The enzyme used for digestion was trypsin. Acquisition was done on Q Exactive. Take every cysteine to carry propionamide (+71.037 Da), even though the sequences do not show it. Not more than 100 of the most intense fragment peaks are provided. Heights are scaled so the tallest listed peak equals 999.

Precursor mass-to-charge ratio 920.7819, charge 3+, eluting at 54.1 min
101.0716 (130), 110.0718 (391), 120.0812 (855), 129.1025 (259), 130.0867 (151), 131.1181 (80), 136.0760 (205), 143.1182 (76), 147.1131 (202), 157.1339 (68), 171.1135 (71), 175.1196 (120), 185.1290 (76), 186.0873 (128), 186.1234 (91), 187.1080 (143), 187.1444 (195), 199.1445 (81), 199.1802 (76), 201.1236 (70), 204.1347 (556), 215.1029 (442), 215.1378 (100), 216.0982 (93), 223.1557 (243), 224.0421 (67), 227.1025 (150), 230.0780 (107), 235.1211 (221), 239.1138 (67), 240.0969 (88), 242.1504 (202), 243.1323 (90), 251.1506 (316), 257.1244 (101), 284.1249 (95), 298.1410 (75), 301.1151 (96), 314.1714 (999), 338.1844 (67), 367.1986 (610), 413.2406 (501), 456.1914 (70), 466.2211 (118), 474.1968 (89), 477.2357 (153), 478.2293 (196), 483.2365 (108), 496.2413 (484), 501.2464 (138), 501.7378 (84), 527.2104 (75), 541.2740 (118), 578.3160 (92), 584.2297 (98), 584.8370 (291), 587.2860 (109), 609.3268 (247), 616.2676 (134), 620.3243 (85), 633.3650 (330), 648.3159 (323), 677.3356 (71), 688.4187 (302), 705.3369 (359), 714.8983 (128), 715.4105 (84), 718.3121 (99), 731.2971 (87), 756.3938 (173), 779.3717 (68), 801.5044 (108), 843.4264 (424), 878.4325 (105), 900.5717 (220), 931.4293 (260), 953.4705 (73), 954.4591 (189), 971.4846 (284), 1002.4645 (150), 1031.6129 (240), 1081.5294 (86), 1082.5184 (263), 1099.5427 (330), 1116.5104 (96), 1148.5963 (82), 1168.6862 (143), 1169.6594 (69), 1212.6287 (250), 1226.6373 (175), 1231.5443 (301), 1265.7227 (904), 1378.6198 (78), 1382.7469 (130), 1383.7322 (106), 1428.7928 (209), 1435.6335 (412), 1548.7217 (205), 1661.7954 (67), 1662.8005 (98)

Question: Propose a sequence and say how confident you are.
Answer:
  HISYFGPEANDFGLLQQSFIEYGK: high, 99%

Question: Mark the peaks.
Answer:
immonium Q: 101.0716
immonium H: 110.0718
immonium F: 120.0812
y1-H2O: 129.1025
y1-NH3: 130.0867
immonium Y: 136.0760
int GL-CO: 143.1182
y1: 147.1131
int GL: 171.1135
int AN: 186.0873
y2-H2O: 186.1234
y2-NH3: 187.1080
int IS: 201.1236
y2: 204.1347
int IE-CO: 215.1378
int QS: 216.0982
a2: 223.1557
int PE: 227.1025
int ND: 230.0780
int LQ: 242.1504
int IE: 243.1323
b2: 251.1506
int QQ: 257.1244
int GPE: 284.1249
int PEA: 298.1410
int AND: 301.1151
b3: 338.1844
y3: 367.1986
b8++: 466.2211
y8-H2O++: 477.2357
y4-H2O: 478.2293
b4-H2O: 483.2365
y4: 496.2413
b4: 501.2464
b9++: 501.7378
int PEAND: 527.2104
y9-H2O++: 541.2740
y5: 609.3268
b11++: 616.2676
a5: 620.3243
b5: 648.3159
b6: 705.3369
b13++: 718.3121
y6: 756.3938
y7: 843.4264
b8: 931.4293
y8-H2O: 953.4705
y8-NH3: 954.4591
y8: 971.4846
b9: 1002.4645
y9-H2O: 1081.5294
y9-NH3: 1082.5184
y9: 1099.5427
b10: 1116.5104
y10: 1212.6287
b11: 1231.5443
b12: 1378.6198
y12: 1382.7469
b13: 1435.6335
b14: 1548.7217
b15: 1661.7954
b15 isotope: 1662.8005

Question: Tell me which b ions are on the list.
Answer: b2, b3, b4, b5, b6, b8, b9, b10, b11, b12, b13, b14 and b15.

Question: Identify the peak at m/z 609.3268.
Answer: m/z 609.3268: y5, the last 5 residues (IEYGK), charge 1+.

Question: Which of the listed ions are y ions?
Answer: y1, y2, y3, y4, y5, y6, y7, y8, y9, y10 and y12.

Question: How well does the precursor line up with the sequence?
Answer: m/z (calc) = 920.7817; error = +0.3 ppm.